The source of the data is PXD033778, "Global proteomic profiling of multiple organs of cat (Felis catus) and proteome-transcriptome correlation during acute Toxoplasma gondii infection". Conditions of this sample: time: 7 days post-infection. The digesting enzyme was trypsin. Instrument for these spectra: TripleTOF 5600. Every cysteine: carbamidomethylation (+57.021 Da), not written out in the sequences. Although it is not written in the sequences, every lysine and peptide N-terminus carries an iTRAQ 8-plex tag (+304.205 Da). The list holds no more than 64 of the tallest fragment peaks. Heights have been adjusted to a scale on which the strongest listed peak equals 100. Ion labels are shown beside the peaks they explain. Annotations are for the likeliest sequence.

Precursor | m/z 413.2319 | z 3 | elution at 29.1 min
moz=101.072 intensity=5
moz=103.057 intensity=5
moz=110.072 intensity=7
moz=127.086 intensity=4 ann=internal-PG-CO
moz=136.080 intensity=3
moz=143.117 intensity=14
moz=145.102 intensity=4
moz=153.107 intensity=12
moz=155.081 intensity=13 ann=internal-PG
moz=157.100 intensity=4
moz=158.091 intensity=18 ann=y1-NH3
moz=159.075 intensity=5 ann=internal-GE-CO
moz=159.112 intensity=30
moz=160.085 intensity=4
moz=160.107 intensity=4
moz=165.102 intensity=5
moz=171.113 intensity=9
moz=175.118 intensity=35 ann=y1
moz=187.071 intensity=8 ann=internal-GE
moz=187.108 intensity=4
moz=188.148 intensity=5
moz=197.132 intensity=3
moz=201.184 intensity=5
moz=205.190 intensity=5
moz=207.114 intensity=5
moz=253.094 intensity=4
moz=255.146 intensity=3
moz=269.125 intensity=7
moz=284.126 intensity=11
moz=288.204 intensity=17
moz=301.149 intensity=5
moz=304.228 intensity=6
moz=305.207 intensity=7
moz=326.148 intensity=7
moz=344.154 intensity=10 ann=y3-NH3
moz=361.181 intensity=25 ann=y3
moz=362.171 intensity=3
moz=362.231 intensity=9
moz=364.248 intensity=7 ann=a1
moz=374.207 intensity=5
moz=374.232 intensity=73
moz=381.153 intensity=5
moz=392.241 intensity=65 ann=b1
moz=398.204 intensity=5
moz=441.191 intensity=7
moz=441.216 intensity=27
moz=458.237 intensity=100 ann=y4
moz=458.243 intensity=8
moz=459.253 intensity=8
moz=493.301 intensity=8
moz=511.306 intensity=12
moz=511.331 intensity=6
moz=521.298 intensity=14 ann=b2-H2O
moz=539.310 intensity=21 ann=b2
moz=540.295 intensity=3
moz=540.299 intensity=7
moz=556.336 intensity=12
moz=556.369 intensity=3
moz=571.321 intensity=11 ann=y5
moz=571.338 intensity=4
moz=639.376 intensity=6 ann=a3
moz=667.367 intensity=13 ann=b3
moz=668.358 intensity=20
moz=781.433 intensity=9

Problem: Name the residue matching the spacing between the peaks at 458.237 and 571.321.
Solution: Subtraction gives 113.084, which matches the residue mass of leucine or isoleucine (L/I) (113.084).

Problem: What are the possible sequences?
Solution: SFQLPGER (confidence 99%)

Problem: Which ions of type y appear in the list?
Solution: y1, y3, y4 and y5.